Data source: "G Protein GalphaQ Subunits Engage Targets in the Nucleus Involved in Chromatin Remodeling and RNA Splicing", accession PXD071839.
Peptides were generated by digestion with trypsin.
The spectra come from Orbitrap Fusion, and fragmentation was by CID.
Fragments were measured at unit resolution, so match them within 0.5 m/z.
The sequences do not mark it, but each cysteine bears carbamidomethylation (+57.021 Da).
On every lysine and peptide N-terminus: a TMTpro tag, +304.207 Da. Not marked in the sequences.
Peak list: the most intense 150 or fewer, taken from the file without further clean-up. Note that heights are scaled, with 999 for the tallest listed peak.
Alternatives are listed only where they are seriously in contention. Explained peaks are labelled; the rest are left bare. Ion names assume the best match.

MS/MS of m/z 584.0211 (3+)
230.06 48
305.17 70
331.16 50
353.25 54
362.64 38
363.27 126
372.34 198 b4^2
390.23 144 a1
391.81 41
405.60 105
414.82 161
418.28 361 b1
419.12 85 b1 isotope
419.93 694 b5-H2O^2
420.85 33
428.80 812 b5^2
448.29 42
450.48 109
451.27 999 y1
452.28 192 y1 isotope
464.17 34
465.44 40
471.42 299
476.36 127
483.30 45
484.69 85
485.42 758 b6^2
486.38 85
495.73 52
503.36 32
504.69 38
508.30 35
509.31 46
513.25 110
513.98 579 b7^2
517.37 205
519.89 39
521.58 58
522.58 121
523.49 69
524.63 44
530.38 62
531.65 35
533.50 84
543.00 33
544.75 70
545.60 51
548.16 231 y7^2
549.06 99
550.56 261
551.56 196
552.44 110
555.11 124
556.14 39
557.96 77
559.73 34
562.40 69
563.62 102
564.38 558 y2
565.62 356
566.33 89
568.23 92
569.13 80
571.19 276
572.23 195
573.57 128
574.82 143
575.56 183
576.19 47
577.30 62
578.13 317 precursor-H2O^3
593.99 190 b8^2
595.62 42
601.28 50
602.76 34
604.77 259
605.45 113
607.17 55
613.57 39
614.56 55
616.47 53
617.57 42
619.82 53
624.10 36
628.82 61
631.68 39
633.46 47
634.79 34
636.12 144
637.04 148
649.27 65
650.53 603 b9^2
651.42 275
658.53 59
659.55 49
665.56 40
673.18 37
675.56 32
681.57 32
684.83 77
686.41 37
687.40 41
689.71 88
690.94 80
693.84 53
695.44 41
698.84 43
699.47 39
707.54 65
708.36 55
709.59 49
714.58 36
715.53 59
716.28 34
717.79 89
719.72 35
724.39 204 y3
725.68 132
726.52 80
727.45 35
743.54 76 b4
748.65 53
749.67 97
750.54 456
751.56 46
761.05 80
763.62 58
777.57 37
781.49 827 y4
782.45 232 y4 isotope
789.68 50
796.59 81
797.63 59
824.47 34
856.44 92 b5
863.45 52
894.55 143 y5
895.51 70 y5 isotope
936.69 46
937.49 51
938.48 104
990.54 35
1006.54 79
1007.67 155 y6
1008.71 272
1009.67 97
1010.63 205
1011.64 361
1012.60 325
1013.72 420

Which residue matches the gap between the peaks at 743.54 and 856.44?
The gap is 112.90, which matches leucine or isoleucine (L/I), residue mass 113.08.

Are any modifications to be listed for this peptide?
No, none.

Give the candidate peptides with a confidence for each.
IHTSLIGCIK [0.99]

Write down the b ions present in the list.
b1, b4, b5, b6, b7, b8 and b9.

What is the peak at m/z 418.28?
The peak at m/z 418.28 is b1: the first residue (I), charge 1+.